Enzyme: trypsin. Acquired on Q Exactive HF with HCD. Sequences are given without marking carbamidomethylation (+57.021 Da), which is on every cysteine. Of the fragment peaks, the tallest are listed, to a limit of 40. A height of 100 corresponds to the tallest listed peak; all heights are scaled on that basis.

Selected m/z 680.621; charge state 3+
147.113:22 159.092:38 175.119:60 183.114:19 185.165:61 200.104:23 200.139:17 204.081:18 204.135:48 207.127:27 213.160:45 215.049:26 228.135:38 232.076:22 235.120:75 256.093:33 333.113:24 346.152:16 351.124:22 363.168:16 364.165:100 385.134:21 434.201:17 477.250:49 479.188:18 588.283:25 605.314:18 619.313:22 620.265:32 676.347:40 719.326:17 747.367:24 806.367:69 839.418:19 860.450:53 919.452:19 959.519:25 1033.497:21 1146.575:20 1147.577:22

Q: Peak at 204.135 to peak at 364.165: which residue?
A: Observed 160.030, residue mass 160.031, matched to cysteine (C) with carbamidomethylation.

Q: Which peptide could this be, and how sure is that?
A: {"ACDEPHWSSMYAQLCGK": "99%"}

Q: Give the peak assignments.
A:
147.11  y1 +K
204.14  y2 +G
364.17  y3 +C
477.25  y4 +L
605.31  y5 +Q
676.35  y6 +A
839.42  y7 +Y
232.08  b2 +AC
588.28  y5-NH3
204.08  a2
363.17  YAQ internal
479.19  DEPH internal
159.09  immonium W

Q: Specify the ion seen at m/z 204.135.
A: m/z 204.135 corresponds to y2, i.e. the last 2 residues (GK), charge 1+.

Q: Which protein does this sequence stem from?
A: Eukaryotic initiation factor 4F subunit p150 (TIF4631, P39935), residues 656 to 672; number of other genes with the same peptide: 1.

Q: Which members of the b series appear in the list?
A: b2.

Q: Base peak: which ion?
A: That's y3 at m/z 364.165, in other words the last 3 residues (CGK), charge 1+.